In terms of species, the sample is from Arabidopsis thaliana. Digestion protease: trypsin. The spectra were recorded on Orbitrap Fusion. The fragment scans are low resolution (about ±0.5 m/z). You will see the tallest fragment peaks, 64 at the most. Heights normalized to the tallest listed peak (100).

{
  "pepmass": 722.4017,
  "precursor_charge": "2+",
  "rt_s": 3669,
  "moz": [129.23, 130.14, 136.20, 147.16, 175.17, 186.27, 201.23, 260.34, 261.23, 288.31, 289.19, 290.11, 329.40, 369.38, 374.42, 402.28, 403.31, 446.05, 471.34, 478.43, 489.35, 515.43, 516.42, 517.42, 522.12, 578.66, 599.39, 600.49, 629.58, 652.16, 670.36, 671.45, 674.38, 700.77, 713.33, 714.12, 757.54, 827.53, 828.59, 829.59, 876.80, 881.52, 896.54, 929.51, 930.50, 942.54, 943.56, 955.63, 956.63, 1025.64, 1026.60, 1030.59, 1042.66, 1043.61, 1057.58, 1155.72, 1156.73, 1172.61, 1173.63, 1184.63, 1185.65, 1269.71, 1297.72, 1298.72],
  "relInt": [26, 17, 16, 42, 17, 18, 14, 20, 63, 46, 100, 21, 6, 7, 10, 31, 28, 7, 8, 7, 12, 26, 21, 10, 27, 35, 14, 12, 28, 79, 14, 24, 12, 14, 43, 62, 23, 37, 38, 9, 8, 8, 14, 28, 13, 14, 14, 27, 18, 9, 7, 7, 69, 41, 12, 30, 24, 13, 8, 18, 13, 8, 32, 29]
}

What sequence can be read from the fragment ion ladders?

Precursor neutral mass is 1442.789 Da (m/z 722.4017, charge state 2+).

y ions: C-terminus first, starting mass water plus a proton (19.018):
y1 147.16: +128.14 = K/Q
y2 260.34: +113.18 = L/I
y(n) 515.43: +255.09 = possibly R + V (order not shown)
y(n) 671.45: +156.02 = R
y(n) 827.53: +156.08 = possibly R, or G + V (order not shown)
y(n) 955.63: +128.10 = K/Q
y(n) 1042.66: +87.03 = S
y(n) 1155.72: +113.06 = L/I
Final y -> MH+: 288.08 = possibly C(+57.02) + K/Q (order not shown)

b series, reading in from the N-terminus, initial value a proton (1.007):
b2 289.19: +288.18 = possibly C(+57.02) + K/Q (order not shown)
b3 402.28: +113.09 = L/I
b4 489.35: +87.07 = S
b6 674.38: +185.03 = possibly A + N, or G + K/Q (order not shown)
b8 929.51: +255.13 = possibly R + V (order not shown)
b9 1026.60: +97.09 = P
b11 1184.63: +158.03 = possibly A + S, or G + T (order not shown)
b12 1297.72: +113.09 = L/I
Delta (MH+ - H2O - last b): 128.07 = K/Q

The complement of y 827.53 lies 57.11 from b 674.38: G
The complement of y 671.45 lies 98.97 from b 674.38: V

That gives (288.18 Da)LS(K/Q)GVRP(158.03 Da)L(K/Q); these steps do not settle the rest. L = Leu or Ile.

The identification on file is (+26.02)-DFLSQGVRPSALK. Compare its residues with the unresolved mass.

(+26.02)-DF weighs 288.111, for the gap of 288.18.
SA weighs 158.069, for the gap of 158.03.
Its calculated mass is 1442.788 Da, and the precursor gives 1442.789.

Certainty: very likely
Annotation:
mz,ion
147.16,y1 +K
260.34,y2 +L
515.43,y5 +PSA
671.45,y6 +R
827.53,y8 +GV
955.63,y9 +Q
478.43,y9(2+)
1042.66,y10 +S
522.12,y10(2+)
1155.72,y11 +L
578.66,y11(2+)
652.16,y12(2+) +F
289.19,b2 +(+26.02)-DF
402.28,b3 +L
489.35,b4 +S
674.38,b6 +QG
929.51,b8 +VR
1026.60,b9 +P
1184.63,b11 +SA
1297.72,b12 +L
129.23,y1-H2O
1025.64,y10-NH3
471.34,b4-H2O
599.39,b5-H2O
261.23,a2
1269.71,a12
713.33,precursor-H2O(2+)
930.50,b8 M+1
956.63,y9 M+1
1043.61,y10 M+1
1156.73,y11 M+1
1185.65,b11 M+1
1298.72,b12 M+1